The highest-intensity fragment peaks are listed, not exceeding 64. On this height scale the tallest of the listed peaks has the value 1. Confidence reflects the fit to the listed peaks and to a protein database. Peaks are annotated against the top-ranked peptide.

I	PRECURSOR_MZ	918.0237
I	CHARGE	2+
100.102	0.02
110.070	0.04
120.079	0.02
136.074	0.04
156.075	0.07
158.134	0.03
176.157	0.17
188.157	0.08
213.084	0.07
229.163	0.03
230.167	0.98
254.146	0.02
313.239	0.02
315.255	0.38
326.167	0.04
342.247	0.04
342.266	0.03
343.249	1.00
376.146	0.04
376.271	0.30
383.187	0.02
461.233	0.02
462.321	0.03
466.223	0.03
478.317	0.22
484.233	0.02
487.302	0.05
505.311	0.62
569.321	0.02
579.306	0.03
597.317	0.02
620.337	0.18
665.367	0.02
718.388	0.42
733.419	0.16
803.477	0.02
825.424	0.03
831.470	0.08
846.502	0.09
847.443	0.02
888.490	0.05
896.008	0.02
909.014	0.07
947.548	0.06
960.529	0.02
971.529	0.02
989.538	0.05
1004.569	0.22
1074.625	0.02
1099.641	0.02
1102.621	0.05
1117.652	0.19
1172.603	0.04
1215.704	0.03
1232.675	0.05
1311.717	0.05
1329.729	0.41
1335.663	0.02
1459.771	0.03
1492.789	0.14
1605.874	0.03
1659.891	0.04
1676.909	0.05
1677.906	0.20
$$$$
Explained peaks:
136.074,imm. Y
213.084,PD internal
230.167,cleaved tag
315.255,a1
326.167,PDI internal
343.249,b1
376.146,YPD internal
376.271,y1
383.187,PDIG internal
478.317,a2
484.233,PDIGT internal
487.302,y2-18
505.311,y2
597.317,PDIGTL internal
620.337,y3
665.367,y10^2
718.388,b4
733.419,y4
803.477,a5
831.470,b5
846.502,y5
888.490,b6
909.014,prec-18^2
947.548,y6
971.529,b7-18
989.538,b7
1004.569,y7
1074.625,a8
1099.641,y8-18
1102.621,b8
1117.652,y8
1215.704,b9
1232.675,y9
1311.717,y10-18
1329.729,y10
1459.771,b11
1492.789,y11
Candidate: (tmt)-LYPDIGTLLDEK(tmt)
Estimated confidence: very strong
PTMs: a TMT 6/10/11-plex tag on the N-terminus and a TMT 6/10/11-plex tag on K12; Formula: C79[13C]8H141N15[15N]2O25; Calculated mass: 1834.0494 Da; Precursor error: -9.0 ppm; Cleavages seen: 11 of 11; Protein: Sestrin (NEMVEDRAFT_v1g188161, A7SCG7); Protein's organism: Nematostella vectensis; Precursor neutral mass: 1834.033 Da; Order taken from the database: none

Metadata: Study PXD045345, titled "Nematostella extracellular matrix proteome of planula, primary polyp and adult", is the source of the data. Sample: Nematostella vectensis. Experimental condition: material: decellularized mesoglea (extracellular matrix). The protein sample was treated with trypsin for digestion. Instrument: Q Exactive.